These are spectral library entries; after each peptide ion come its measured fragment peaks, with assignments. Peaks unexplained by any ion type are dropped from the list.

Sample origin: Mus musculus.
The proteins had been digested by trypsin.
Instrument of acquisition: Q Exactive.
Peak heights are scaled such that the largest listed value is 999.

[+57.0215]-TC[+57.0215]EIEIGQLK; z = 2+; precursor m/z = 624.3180
131.082 : 506 = a1
147.113 : 122 = y1
186.087 : 120 = internal GQ
242.150 : 213 = internal QL
243.133 : 191 = internal EI
260.197 : 272 = y2
290.079 : 102 = internal C[+57.0215]E
291.112 : 260 = a2
299.171 : 408 = internal IGQ
319.107 : 225 = b2
445.277 : 706 = y4
448.149 : 449 = b3
558.362 : 723 = y5
669.390 : 239 = y6-H2O
687.403 : 865 = y6
690.277 : 230 = b5
800.487 : 866 = y7
911.520 : 123 = y8-H2O
929.530 : 999 = y8
1089.565 : 450 = y9
Probability correct: 0.85